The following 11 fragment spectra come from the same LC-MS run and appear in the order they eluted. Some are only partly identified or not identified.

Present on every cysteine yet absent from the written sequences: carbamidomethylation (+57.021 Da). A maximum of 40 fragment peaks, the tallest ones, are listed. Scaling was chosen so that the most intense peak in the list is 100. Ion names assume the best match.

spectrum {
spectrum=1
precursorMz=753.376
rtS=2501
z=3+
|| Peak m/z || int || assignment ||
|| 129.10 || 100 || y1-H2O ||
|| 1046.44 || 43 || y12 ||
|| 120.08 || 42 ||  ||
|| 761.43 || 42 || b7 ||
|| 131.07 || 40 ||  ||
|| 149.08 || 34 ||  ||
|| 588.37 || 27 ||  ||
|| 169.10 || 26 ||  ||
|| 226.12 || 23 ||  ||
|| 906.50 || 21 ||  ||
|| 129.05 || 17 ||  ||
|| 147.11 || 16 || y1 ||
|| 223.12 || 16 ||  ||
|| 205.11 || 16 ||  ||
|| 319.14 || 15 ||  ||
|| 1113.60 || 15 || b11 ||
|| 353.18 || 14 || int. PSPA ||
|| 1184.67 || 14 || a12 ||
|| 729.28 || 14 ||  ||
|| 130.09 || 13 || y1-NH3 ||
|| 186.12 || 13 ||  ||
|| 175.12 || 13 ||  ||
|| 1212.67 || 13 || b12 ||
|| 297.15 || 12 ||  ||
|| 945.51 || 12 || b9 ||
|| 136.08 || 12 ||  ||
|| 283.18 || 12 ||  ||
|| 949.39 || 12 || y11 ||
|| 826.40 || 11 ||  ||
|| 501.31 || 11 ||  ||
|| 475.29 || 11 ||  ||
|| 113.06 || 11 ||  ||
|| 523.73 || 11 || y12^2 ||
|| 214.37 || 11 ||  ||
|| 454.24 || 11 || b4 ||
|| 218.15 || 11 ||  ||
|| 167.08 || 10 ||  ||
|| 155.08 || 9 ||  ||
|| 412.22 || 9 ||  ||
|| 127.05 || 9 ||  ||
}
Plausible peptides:
#1 RPAEPPLPSPAVPGGGSGSNN(deam)GNK: 0.45
#2 RPAEPPLPSPAVPGGGSGSNNGN(deam)K: 0.30
#3 RPAEPPLPSPAVPGGGSGSN(deam)NGNK: 0.05
Observed mass: 2257.106 Da

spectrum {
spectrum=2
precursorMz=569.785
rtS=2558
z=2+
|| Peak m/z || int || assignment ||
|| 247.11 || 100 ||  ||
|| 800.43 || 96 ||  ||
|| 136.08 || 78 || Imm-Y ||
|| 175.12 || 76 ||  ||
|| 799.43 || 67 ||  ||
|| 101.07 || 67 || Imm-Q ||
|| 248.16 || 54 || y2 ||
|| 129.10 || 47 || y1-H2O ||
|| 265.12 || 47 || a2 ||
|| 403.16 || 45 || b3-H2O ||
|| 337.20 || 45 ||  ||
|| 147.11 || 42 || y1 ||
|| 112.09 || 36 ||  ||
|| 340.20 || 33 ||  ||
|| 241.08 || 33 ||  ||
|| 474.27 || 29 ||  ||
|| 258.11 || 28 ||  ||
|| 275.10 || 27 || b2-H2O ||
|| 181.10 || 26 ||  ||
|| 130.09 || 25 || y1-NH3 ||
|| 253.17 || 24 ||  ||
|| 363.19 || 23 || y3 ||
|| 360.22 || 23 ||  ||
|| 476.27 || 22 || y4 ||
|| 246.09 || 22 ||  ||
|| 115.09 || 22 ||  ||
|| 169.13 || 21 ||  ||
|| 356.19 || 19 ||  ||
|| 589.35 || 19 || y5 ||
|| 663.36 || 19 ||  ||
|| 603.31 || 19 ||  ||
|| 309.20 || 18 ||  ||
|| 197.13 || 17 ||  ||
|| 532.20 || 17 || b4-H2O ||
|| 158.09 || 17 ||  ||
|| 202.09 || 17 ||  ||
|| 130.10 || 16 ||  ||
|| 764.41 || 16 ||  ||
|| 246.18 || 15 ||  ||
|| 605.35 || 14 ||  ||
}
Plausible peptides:
#1 EYQELLN(deam)TK: 0.99
Chemical formula: C50H79N11O19 | Observed mass: 1137.555 Da | Order not shown by the fragments: E1-E4

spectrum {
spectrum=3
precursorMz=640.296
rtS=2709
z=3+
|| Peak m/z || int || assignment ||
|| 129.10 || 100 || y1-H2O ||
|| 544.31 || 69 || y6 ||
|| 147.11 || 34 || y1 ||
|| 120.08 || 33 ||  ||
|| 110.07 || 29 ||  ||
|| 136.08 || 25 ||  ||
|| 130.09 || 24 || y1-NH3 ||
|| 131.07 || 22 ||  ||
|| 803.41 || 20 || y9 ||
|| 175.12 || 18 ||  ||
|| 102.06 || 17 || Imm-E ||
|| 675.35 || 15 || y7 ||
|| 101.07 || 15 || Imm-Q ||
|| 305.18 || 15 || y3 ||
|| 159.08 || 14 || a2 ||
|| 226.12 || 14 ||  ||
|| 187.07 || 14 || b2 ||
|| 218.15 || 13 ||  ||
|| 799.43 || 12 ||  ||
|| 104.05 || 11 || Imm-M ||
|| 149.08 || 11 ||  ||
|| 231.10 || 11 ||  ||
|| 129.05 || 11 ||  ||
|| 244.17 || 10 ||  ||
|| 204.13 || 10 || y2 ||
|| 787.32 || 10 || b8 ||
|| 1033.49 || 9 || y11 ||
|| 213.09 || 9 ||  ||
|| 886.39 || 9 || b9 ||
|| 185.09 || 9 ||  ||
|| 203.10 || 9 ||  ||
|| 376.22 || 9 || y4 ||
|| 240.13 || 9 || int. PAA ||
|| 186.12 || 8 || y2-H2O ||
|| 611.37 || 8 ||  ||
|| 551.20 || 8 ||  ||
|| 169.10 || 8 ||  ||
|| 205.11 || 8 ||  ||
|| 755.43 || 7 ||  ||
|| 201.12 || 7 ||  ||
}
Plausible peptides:
#1 N(deam)AASQQDAVTEGAMPAATGK: 0.95
Chemical formula: C77H127N23O32S | Observed mass: 1917.866 Da | Order not shown by the fragments: N1-A2, A3-A8, T10-E11, G12-A13, P15-A16

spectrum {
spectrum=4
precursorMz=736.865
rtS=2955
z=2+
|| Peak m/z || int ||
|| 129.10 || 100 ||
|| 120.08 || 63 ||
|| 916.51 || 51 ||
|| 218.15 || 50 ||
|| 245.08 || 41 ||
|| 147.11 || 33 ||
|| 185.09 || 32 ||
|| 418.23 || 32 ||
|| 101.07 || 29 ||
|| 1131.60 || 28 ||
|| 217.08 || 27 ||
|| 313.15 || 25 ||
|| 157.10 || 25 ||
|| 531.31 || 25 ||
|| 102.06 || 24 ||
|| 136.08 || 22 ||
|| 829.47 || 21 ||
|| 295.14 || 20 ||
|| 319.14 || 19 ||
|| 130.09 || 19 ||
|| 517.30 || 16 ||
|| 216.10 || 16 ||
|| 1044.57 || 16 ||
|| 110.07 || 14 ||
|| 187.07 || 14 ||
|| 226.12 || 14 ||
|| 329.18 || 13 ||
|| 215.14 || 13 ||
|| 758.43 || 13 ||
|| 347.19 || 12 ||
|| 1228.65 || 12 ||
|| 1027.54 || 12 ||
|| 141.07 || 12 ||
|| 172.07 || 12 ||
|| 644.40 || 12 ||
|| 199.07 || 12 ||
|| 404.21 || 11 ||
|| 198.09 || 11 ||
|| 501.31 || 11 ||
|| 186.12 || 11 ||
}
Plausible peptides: unassigned
Observed mass: 1471.715 Da

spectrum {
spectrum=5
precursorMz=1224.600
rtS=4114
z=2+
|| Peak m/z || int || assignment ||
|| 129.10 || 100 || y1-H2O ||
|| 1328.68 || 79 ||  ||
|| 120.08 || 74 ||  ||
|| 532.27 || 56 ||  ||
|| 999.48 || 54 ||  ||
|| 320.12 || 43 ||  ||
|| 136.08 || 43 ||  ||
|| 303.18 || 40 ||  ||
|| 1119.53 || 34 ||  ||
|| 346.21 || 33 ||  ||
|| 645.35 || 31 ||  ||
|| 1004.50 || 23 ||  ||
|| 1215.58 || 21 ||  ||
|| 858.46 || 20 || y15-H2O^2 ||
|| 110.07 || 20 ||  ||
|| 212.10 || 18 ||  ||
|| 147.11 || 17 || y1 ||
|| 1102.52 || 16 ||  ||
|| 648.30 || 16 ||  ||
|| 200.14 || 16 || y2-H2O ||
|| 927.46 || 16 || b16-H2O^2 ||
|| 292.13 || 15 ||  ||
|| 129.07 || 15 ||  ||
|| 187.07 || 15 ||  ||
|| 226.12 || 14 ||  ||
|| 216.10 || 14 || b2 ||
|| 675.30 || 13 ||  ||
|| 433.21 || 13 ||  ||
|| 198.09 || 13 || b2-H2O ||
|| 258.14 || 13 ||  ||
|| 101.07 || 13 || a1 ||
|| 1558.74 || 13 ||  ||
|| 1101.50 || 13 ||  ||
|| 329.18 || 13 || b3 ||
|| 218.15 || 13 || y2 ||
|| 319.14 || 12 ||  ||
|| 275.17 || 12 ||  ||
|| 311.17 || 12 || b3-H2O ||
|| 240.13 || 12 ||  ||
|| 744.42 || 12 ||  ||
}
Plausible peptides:
#1 QSLEEQKKLEGELTEEVEMAK: 0.25
#2 QYLQLDPQTQDLMLNENLDR with an M+1 precursor: 0.20
Observed mass: 2447.185 Da

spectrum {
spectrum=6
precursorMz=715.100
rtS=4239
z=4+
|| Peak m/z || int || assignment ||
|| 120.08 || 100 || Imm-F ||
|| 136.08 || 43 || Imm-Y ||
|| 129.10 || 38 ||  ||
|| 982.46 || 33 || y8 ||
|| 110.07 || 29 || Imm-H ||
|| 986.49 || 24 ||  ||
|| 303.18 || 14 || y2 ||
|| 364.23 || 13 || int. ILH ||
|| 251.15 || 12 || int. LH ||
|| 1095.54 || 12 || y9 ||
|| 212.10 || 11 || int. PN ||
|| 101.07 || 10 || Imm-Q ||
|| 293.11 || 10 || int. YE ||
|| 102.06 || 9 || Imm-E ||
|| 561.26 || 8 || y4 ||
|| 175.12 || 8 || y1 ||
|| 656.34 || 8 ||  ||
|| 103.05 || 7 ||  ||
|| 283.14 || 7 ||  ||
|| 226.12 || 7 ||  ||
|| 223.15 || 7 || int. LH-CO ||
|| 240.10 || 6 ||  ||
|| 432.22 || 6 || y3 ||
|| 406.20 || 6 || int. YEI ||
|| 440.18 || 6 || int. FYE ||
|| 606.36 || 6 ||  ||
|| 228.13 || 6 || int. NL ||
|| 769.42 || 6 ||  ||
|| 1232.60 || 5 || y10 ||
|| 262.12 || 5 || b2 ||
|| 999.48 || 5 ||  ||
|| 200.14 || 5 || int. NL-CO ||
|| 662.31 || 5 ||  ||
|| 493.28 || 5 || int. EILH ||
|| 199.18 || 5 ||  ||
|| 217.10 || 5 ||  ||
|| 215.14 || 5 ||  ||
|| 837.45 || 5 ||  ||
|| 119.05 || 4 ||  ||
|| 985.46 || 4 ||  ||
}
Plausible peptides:
#1 FNKEQQNAFYEILHLPNLN(-nh3)EEQR: 0.20
#2 FNKEQQNAFYEILHLPN(-nh3)LNEEQR: 0.20
Observed mass: 2856.371 Da

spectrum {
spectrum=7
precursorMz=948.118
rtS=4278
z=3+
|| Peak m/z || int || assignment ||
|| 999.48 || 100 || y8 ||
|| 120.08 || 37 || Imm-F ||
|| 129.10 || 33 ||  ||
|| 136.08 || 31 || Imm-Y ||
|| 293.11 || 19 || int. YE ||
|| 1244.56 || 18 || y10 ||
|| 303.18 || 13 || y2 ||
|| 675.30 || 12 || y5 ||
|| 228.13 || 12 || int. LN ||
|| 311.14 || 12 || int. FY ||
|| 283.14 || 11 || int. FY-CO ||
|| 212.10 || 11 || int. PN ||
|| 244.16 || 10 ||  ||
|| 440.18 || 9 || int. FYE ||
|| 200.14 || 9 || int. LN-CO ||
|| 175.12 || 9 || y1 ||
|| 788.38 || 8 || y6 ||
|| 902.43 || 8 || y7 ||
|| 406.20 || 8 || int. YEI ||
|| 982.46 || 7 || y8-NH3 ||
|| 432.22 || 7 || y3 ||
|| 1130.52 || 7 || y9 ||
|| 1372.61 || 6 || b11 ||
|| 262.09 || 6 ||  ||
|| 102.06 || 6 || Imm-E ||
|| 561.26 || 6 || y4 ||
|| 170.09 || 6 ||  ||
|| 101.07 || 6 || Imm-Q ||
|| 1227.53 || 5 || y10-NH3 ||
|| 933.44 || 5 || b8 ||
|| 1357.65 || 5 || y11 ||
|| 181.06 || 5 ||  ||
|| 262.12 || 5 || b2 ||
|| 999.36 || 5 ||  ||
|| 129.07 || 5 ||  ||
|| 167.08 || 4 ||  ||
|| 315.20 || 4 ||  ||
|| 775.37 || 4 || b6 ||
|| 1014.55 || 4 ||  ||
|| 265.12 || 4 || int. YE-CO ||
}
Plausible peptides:
#1 FNKD(me)QQSAFYEILNMPNLNEEQR: 0.65
#2 FNK(me)DQQSAFYEILNMPNLNEEQR: 0.20
Observed mass: 2841.332 Da

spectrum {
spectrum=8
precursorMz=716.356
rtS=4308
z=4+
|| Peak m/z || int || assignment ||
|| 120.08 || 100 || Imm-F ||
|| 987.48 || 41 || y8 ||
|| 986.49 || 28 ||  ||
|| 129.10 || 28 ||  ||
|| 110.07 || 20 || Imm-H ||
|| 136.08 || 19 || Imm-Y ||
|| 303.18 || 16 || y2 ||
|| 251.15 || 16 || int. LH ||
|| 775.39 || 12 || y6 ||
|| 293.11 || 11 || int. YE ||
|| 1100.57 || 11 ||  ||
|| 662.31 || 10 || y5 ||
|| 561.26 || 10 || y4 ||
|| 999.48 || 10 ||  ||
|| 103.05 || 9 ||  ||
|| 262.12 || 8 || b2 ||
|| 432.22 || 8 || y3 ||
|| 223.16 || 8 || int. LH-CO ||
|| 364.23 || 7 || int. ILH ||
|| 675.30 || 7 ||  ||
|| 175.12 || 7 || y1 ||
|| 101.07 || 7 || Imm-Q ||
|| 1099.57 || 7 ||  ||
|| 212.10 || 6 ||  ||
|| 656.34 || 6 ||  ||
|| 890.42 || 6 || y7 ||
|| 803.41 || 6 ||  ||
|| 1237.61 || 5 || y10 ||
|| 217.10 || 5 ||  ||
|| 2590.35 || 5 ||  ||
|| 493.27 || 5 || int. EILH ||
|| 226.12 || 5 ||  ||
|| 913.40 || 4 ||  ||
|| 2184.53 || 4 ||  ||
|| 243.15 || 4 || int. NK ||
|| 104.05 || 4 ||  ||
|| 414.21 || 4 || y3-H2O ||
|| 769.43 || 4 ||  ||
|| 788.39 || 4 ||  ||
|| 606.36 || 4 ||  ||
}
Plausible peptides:
#1 FNKEQQNAFYEILHLPN(deam)LTEEQR: 0.95
Chemical formula: C128H192N34O41 | Observed mass: 2861.395 Da | Order not shown by the fragments: F1-N2, K3-L13, H14-L15

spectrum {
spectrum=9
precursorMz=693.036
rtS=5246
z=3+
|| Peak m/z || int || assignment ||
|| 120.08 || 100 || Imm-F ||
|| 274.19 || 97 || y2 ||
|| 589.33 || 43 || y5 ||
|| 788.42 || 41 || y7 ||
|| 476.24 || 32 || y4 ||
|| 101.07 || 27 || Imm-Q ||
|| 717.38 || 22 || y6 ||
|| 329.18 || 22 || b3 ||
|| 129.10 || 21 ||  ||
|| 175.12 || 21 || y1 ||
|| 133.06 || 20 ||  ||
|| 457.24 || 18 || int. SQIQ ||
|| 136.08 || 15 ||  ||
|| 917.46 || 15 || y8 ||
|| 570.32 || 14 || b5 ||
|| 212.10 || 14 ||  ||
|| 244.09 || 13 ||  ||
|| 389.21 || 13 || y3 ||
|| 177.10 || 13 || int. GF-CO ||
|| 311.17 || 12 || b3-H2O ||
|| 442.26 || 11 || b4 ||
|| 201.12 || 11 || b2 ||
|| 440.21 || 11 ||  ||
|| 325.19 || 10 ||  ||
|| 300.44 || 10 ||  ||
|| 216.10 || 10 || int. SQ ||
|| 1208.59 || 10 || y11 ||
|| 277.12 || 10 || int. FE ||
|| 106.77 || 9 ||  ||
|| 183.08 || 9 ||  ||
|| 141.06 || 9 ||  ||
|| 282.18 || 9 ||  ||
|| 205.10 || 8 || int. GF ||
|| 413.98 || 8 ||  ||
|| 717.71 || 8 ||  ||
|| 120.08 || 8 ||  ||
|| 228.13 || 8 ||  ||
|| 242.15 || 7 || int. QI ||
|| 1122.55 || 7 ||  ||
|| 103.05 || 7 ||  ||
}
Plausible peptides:
#1 LSQIQSVISGFEAQLSDVR: 0.99
Chemical formula: C90H149N25O31 | Observed mass: 2076.086 Da | Order not shown by the fragments: L1-S2, S6-I8, S9-F11

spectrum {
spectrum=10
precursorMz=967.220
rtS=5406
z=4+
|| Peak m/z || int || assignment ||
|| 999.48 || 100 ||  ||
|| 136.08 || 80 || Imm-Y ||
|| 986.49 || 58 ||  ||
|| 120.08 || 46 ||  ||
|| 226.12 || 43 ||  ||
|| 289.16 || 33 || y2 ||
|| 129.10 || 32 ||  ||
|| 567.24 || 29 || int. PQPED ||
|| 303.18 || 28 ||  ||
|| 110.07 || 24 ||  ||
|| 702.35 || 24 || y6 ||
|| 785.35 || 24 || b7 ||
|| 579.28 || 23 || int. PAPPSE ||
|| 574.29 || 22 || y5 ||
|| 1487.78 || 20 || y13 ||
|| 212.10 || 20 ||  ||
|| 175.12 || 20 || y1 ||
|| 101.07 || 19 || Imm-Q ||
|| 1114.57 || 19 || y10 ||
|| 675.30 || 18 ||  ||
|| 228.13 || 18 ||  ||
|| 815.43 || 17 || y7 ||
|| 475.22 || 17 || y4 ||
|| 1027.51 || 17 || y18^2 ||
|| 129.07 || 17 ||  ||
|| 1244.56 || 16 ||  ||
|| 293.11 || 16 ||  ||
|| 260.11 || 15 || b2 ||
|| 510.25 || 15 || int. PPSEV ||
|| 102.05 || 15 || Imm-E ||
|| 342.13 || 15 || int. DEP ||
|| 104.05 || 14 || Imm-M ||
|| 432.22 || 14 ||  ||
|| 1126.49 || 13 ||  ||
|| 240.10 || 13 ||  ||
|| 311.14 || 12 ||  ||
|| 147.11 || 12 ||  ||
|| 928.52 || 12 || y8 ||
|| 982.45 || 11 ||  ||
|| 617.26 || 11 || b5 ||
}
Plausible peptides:
#1 MQIDEPAPPSEVSAYPVPQPEDPYIADLLQVADNR with an M+1 precursor: 0.90
Chemical formula: C171H262N42O58S | Observed mass: 3864.851 Da (M+1 peak) | Order not shown by the fragments: M1-Q2, I3-E5, P6-A7, P8-V17, P18-D22, P23-I25, A26-D27, A32-D33

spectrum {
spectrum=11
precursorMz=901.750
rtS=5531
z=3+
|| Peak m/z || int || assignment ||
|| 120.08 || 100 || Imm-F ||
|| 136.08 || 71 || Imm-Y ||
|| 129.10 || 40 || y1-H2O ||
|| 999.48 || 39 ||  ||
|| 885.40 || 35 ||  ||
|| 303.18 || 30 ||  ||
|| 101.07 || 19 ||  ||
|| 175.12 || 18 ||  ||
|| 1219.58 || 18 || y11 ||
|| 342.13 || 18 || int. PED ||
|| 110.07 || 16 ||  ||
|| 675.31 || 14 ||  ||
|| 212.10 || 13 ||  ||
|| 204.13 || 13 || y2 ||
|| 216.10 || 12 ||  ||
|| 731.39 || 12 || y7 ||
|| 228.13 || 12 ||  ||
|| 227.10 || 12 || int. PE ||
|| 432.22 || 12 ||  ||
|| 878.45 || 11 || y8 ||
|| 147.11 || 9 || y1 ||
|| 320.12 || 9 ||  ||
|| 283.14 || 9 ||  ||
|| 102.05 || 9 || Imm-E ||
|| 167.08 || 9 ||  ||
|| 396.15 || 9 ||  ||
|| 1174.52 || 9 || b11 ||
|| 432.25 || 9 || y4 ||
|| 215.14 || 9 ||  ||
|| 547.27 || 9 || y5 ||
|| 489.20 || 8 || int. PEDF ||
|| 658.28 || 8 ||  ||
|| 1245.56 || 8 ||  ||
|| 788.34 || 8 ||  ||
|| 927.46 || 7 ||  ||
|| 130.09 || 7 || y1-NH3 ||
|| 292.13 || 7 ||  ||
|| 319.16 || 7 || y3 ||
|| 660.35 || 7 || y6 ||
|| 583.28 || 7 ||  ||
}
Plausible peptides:
#1 LMSDPDSSIIDFYPEDFAIDLN(deam)GK: 0.90
Chemical formula: C121H179N25O43S | Observed mass: 2702.228 Da | Order not shown by the fragments: L1-D11, F12-Y13, P14-D16

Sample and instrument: The biological source of the sample is Mus musculus. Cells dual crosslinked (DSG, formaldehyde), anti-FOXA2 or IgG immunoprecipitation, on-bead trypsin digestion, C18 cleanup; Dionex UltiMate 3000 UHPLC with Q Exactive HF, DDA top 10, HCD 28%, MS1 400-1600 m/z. Conditions of this sample: strain: Fh1-/- clone 1 cell line; material: cells; genotype: Fh1 knockout; time: 48 hours culture; extract: RIME immunoprecipitation, on-bead tryptic digest. The proteins underwent trypsin digestion. The instrument in this experiment was Q Exactive HF; ions were fragmented by HCD.